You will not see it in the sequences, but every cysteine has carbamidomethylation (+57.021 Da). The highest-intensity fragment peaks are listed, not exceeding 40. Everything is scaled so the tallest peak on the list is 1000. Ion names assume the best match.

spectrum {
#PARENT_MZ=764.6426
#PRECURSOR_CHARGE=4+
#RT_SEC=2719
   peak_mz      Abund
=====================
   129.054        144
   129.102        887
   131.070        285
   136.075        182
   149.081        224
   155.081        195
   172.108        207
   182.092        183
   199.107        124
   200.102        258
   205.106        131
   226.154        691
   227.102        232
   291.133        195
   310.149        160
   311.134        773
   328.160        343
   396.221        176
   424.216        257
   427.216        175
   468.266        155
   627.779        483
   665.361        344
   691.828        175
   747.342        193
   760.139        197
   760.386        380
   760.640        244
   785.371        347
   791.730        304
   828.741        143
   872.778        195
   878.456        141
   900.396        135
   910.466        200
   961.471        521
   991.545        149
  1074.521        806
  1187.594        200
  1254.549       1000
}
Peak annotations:
| m/z | ion |
|---|---|
| 468.266 | y(4) |
| 785.371 | y(7) +GME |
| 900.396 | y(8) +D |
| 1254.549 | y(11) +PEQ |
| 627.779 | y(11)^2+ |
| 691.828 | y(12)^2+ +K |
| 961.471 | y(17)^2+ |
| 1074.521 | y(19)^2+ +PE |
| 791.730 | y(21)^3+ +PK |
| 200.102 | b(2) +QA |
| 328.160 | b(3) +Q |
| 182.092 | b(2)-18 |
| 310.149 | b(3)-18 |
| 311.134 | b(3)-17 |
| 424.216 | b(4)-17 |
| 665.361 | b(6)-18 |
| 172.108 | a(2) |
| 760.139 | parent-18^4+ |
| 760.386 | parent-17^4+ |
| 199.107 | internal EP-28 |
| 226.154 | internal PK |
| 227.102 | internal EP |
| 427.216 | internal EPSL |
| 760.640 | parent-17^4+ iso1 |
Suggested sequence: QAQILEPKPEPSLEIKPEQDGMEHVGR (90%)
Explained intensity: 70%; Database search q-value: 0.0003; Taxon: Homo sapiens

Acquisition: The biological source of the sample is Homo sapiens. Sample conditions: material: cells; extract: streptavidin pull-down of biotinylated proteins. Proteins were proteolysed with trypsin. These are HCD spectra acquired on Orbitrap Fusion Lumos.